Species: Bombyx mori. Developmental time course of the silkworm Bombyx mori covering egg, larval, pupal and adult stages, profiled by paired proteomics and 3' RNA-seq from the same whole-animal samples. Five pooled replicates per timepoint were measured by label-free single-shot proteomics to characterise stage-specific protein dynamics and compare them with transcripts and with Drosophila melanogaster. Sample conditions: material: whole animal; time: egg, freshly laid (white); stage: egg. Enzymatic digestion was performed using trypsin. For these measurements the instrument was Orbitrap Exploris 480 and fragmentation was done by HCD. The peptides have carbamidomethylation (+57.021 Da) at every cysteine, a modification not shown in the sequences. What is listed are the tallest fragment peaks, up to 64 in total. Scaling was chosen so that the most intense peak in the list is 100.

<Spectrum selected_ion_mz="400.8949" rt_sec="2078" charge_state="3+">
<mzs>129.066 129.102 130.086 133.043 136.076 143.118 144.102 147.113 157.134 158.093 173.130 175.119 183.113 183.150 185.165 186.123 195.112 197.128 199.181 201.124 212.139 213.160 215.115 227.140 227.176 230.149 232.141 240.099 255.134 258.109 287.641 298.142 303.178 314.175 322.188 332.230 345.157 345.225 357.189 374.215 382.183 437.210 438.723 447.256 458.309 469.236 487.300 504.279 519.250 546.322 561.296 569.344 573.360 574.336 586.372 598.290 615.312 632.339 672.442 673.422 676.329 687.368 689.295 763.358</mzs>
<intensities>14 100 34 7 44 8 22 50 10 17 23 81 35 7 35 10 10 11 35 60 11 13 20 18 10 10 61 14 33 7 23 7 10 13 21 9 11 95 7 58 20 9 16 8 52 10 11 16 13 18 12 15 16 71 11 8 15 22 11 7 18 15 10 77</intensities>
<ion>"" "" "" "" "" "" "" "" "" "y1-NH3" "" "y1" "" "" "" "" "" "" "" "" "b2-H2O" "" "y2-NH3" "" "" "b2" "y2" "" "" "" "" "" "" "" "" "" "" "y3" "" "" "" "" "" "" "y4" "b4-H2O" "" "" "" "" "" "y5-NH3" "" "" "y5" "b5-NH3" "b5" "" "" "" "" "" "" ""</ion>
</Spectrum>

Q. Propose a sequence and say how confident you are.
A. KTQEQQLIGR 99%

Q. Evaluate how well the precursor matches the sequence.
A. The deviation from the calculated m/z of 400.8947 is +0.5 ppm.

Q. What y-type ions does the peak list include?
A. y1, y2, y3, y4 and y5.